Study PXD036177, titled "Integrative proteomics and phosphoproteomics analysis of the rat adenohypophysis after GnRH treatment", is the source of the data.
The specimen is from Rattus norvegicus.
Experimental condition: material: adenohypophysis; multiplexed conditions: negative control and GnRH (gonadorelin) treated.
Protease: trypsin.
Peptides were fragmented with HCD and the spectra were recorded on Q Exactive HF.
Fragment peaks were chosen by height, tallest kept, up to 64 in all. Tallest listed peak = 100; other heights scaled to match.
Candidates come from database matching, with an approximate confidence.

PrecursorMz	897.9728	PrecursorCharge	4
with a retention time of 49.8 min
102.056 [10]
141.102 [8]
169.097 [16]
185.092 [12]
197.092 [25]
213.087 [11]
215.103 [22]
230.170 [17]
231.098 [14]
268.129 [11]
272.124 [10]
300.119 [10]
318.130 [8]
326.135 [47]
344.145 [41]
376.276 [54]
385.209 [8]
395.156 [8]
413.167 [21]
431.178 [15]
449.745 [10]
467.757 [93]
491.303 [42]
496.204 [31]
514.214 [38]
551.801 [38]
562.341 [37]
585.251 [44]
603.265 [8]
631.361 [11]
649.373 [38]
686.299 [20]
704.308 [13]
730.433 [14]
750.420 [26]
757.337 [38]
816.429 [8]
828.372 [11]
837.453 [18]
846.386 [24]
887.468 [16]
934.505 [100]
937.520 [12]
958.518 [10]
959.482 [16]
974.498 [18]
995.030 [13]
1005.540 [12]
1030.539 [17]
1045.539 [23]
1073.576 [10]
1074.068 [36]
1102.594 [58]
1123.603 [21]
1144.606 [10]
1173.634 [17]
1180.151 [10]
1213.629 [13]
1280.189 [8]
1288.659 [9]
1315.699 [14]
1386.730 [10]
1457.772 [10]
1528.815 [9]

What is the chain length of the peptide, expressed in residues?
The peptide has 32 residues.

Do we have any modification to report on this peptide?
Yes, namely acetylation on the N-terminus, a TMT 6/10/11-plex tag on K19 and a TMT 6/10/11-plex tag on K32.

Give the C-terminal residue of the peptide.
It is lysine (K).

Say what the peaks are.
- 376.276: y1 +K[TMT6plex]
- 491.303: y2 +D
- 562.341: y3 +A
- 649.373: y4 +S
- 750.420: y5 +T
- 837.453: y6 +S
- 934.505: y7 +P
- 467.757: y7^2
- 1005.540: y8 +A
- 1102.594: y9 +P
- 551.801: y9^2
- 1173.634: y10 +A
- 1288.659: y11 +D
- 937.520: y14^2 +K[TMT6plex]VE
- 995.030: y15^2 +D
- 1074.068: y17^2 +SA
- 1123.603: y18^2 +V
- 1180.151: y19^2 +L
- 1280.189: y21^2 +AE
- 1315.699: y22^2 +A
- 215.103: b2 +[Acetyl]-AT
- 344.145: b3 +E
- 431.178: b4 +S
- 603.265: b6 +TA
- 704.308: b7 +T
- 846.386: b9 +AA
- 631.361: y4-18
- 197.092: b2-18
- 326.135: b3-18
- 413.167: b4-18
- 514.214: b5-18
- 585.251: b6-18
- 686.299: b7-18
- 757.337: b8-18
- 828.372: b9-18
- 141.102: internal AP-28
- 169.097: internal AP
- 185.092: internal PS
- 213.087: internal TE-18
- 231.098: internal TE
- 272.124: internal AAE
- 300.119: internal TES-18
- 318.130: internal TES
- 385.209: internal IAAE
- 102.056: imm E
- 230.170: cleaved tag

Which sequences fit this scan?
[Acetyl]-ATESTATAAIAAELVSADK[TMT6plex]VEDAPAPSTSADK[TMT6plex]
Est. probability: 99%
Alternatives: none close

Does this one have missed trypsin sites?
Cleavage did not occur after K19; the total is 1.

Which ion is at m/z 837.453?
Identity of m/z 837.453: y6 - the last 6 residues (STSADK), charge 1+.

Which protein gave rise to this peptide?
Nuclear autoantigenic sperm protein (Nasp, Q66HD3), residues 2 to 33.